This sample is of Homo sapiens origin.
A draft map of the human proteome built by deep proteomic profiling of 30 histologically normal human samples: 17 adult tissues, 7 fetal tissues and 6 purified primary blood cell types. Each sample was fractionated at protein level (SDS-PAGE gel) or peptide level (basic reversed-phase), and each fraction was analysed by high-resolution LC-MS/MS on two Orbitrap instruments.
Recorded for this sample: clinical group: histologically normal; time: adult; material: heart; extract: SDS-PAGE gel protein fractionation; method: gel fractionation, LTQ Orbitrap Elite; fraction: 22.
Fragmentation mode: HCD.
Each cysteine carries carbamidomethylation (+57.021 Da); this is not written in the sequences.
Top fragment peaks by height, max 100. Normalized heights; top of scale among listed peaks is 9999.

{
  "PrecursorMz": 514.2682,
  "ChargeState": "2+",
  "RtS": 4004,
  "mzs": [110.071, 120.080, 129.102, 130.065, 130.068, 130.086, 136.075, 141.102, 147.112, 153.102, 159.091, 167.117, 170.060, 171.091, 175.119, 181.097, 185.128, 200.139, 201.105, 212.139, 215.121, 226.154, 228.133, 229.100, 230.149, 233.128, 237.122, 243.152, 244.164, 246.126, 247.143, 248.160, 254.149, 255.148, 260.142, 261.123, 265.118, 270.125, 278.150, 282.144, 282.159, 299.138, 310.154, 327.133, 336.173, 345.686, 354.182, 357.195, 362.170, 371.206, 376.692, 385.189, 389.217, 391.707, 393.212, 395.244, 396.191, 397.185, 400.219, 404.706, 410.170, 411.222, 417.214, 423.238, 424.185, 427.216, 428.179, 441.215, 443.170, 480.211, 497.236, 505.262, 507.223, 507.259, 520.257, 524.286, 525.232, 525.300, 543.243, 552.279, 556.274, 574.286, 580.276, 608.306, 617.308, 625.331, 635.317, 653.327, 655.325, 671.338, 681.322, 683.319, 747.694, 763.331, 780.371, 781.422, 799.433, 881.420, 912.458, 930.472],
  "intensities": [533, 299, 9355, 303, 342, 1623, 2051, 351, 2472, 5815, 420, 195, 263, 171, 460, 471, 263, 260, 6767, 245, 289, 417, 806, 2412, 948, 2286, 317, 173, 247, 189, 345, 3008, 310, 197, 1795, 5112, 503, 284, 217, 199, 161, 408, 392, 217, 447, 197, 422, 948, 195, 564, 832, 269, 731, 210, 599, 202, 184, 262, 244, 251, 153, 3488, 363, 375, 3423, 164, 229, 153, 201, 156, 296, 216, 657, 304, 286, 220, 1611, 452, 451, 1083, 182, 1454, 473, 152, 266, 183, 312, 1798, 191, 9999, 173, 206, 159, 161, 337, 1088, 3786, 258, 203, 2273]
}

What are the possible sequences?
- PMKPYYTK: high

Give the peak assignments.
m/z 147.112: y1
m/z 248.160: y2
m/z 411.222: y3
m/z 574.286: y4
m/z 671.338: y5
m/z 336.173: y5^2
m/z 799.433: y6
m/z 400.219: y6^2
m/z 930.472: y7
m/z 229.100: b2
m/z 357.195: b3
m/z 617.308: b5
m/z 780.371: b6
m/z 881.420: b7
m/z 441.215: b7^2
m/z 129.102: y1-H2O
m/z 130.086: y1-NH3
m/z 230.149: y2-H2O
m/z 393.212: y3-H2O
m/z 556.274: y4-H2O
m/z 653.327: y5-H2O
m/z 781.422: y6-H2O
m/z 391.707: y6-NH3^2
m/z 912.458: y7-H2O
m/z 201.105: a2
m/z 505.262: prec-H2O^2
m/z 226.154: KP internal
m/z 233.128: PY-CO internal
m/z 237.122: YT-CO internal
m/z 260.142: MK internal
m/z 261.123: PY internal
m/z 265.118: YT internal
m/z 299.138: YY-CO internal
m/z 327.133: YY internal
m/z 389.217: KPY internal
m/z 410.170: YYT-H2O internal
m/z 424.185: PYY internal
m/z 428.179: YYT internal
m/z 520.257: MKPY internal
m/z 525.232: PYYT internal
m/z 552.279: KPYY internal
m/z 136.075: Imm-Y

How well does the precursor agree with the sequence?
Compared with the calculated m/z (514.2677), the error amounts to +1.0 ppm.

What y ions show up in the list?
y1, y2, y3, y4, y5, y6 and y7.